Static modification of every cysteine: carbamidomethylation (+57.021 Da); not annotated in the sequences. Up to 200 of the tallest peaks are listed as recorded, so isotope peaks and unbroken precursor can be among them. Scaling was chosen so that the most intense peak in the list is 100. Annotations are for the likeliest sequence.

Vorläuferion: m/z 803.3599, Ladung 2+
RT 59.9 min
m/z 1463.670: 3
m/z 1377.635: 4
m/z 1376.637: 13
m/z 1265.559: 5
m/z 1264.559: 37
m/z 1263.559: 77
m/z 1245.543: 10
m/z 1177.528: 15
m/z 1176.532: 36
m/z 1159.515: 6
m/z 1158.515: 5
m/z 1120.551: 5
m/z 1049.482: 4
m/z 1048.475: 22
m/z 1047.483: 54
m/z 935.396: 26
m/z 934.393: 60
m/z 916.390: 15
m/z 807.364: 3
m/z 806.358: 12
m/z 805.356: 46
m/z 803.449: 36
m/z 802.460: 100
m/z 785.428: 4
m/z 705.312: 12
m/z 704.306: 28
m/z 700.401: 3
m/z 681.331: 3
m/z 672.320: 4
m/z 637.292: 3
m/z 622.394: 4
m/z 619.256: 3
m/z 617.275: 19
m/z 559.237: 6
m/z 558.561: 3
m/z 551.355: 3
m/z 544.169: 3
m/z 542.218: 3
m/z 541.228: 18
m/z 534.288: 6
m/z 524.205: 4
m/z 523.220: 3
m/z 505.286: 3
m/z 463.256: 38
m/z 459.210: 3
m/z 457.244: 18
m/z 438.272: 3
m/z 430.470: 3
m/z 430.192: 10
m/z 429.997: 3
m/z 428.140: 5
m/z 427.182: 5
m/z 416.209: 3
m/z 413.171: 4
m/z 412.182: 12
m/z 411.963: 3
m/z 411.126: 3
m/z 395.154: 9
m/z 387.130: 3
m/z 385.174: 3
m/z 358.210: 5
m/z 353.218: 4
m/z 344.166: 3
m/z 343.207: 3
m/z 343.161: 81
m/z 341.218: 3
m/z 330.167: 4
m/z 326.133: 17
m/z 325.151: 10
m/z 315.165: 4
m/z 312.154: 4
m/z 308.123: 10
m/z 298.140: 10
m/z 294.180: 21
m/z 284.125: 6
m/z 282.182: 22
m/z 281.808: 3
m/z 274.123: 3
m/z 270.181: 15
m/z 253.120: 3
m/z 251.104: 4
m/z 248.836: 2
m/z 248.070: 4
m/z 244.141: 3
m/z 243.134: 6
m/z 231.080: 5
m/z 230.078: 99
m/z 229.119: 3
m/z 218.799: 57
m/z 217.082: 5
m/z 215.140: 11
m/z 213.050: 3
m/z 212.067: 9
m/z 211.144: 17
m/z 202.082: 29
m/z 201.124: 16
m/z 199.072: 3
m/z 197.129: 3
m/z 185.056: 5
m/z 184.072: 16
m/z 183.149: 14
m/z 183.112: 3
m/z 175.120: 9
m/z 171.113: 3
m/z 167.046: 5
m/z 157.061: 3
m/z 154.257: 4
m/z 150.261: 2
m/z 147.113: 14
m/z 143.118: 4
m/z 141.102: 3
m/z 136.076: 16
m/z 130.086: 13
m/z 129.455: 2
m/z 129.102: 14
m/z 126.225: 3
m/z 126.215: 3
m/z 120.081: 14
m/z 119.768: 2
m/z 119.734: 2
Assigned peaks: y(1) at 147.113 | y(2) at 294.180 | y(3) at 457.244 | y(4) at 617.275 | y(5) at 704.306 | y(6) at 805.356 | y(7) at 934.393 | y(8) at 1047.483 | y(9) at 1176.532 | y(10) at 1263.559 | y(11) at 1376.637 | b(2) at 230.078 | b(3) at 343.161 | b(4) at 430.192 | b(5) at 559.237 | b(6) at 672.320 | y(1)-H2O at 129.102 | y(1)-NH3 at 130.086 | y(7)-H2O at 916.390 | y(9)-H2O at 1158.515 | y(10)-H2O at 1245.543 | b(2)-H2O at 212.067 | b(2)-NH3 at 213.050 | b(3)-H2O at 325.151 | b(3)-NH3 at 326.133 | b(4)-H2O at 412.182 | b(4)-NH3 at 413.171 | b(5)-H2O at 541.228 | a(2) at 202.082 | a(3) at 315.165 | internal-LS-H2O at 183.112 | internal-SE-H2O at 199.072 | internal-LS at 201.124 | internal-EI-CO at 215.140 | internal-SE at 217.082 | internal-DL at 229.119 | internal-EI at 243.134 | internal-SC at 248.070 | internal-LSE-H2O at 312.154 | internal-LSE at 330.167 | internal-SEIE at 459.210 | immonium F at 120.081 | immonium Y at 136.076 | b(2) iso1 at 231.080 | b(3) iso1 at 344.166 | y(5) iso1 at 705.312 | y(6) iso1 at 806.358 | y(6) iso2 at 807.364 | y(7) iso1 at 935.396 | y(9)-H2O iso1 at 1159.515 | y(9) iso1 at 1177.528 | y(10) iso1 at 1264.559 | y(10) iso2 at 1265.559 | y(11) iso1 at 1377.635
Leading candidate: NDLSEIETSCYFK
How sure: 0.99
Mods: only the fixed ones; Elemental formula: C69H104N16O26S; Monoisotopic mass: 1604.7028 Da; Explained intensity: 64%; Cleavages seen: 11 of 12; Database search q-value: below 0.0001; From protein: Stretchin-Mlck, isoform R (Strn-Mlck, A1ZA73); Position in protein: 790-802; Taxon: Drosophila melanogaster

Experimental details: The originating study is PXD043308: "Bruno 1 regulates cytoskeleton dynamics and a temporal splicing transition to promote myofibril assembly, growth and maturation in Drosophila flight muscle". Sample: Drosophila melanogaster. Conditions of this sample: material: flight muscle. Proteins were subjected to digestion with trypsin. Run on Q Exactive HF, fragmented with HCD.